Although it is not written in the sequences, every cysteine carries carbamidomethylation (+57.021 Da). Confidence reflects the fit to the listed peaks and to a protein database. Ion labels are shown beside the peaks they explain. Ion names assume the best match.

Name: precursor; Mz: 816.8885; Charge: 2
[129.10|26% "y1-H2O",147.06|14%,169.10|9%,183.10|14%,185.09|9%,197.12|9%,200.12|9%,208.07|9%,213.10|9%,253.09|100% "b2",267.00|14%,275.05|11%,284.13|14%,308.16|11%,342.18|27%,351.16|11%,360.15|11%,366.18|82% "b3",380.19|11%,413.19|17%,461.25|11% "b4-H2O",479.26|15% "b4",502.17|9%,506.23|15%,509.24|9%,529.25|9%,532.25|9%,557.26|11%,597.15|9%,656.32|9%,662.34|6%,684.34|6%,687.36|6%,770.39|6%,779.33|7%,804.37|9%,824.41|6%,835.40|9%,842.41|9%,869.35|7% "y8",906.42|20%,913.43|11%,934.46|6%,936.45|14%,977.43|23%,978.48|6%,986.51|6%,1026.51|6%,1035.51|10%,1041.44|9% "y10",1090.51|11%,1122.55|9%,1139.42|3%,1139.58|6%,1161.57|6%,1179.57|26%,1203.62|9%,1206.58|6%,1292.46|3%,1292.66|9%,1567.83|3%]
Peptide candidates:
- DHLLLATM(+15.99)EAM(+15.99)NGGK [high]
Modified residues: oxidation on M8 and oxidation on M11
Chemical formula: C67H113N19O24S2
Calculated mass: 1631.7647 Da
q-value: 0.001
Species: Bos taurus
Measured neutral mass: 1631.762 Da
Order not fixed by the main ion series: D1-H2, A6-T7, M8-K15

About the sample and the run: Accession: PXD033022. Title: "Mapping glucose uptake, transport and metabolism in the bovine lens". Material from Bos taurus was analysed. The protease here was trypsin. Recorded on TripleTOF 5600.